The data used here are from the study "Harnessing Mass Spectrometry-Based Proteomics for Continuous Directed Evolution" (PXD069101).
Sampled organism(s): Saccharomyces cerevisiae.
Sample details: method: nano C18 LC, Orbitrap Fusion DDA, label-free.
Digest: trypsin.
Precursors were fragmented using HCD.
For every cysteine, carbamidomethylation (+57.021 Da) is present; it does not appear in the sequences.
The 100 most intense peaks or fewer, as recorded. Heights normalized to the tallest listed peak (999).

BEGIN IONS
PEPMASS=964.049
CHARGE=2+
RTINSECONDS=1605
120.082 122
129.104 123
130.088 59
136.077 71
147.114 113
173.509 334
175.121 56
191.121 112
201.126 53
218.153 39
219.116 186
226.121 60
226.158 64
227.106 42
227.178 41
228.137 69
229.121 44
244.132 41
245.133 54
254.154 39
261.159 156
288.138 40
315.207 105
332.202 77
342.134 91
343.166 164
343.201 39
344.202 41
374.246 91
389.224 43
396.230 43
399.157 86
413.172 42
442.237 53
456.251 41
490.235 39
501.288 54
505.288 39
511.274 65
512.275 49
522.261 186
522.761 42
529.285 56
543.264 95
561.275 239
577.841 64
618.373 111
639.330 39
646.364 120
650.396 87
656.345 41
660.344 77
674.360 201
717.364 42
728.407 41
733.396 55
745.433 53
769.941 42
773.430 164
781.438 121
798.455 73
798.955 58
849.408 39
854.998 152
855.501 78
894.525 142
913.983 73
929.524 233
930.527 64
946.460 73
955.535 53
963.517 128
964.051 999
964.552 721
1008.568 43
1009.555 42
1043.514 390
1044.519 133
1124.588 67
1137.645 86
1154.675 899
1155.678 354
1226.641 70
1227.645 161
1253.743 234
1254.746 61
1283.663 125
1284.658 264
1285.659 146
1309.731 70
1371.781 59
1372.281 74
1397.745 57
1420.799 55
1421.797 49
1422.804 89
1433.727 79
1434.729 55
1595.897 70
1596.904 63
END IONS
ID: AFLGGDIVPKPVDLMLNK
ID confidence: 99%
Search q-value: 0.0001
Protein: Carbamoyl phosphate synthase arginine-specific large chain (CPA2, P03965)
Organism: Saccharomyces cerevisiae
Identified fragments:
imm(F): 120.082
y1-H2O: 129.104
y1-NH3: 130.088
y1: 147.114
a2: 191.121
int. DI-CO: 201.126
b2: 219.116
int. PK: 226.158
int. LN: 228.137
int. DI: 229.121
y2-NH3: 244.132
int. LM: 245.133
y2: 261.159
b3: 332.202
int. LGGD: 343.166
y3: 374.246
b4: 389.224
y4: 505.288
b6-H2O: 543.264
b6: 561.275
y10²⁺: 577.841
y5: 618.373
b13-H2O²⁺: 646.364
int. PKPVDL: 650.396
b7-H2O: 656.345
b7: 674.360
y6: 733.396
a8: 745.433
y14²⁺: 769.941
b8: 773.430
y15²⁺: 798.455
y15²⁺ M+1: 798.955
y16²⁺: 854.998
y16²⁺ M+1: 855.501
y8: 929.524
y8 M+1: 930.527
parent-NH3²⁺: 955.535
parent²⁺: 964.051
parent²⁺ M+1: 964.552
y10-NH3: 1137.645
y10: 1154.675
y10 M+1: 1155.678
y11: 1253.743
y11 M+1: 1254.746
b13: 1309.731
y15: 1595.897
y15 M+1: 1596.904
Further peaks fit a co-eluting peptide: EGVVTPINWQPADDVIIPPSVSNDEAK [z=3] - y2 218.153, y8 849.408, y9 946.460, y10 1043.514, b10 1124.588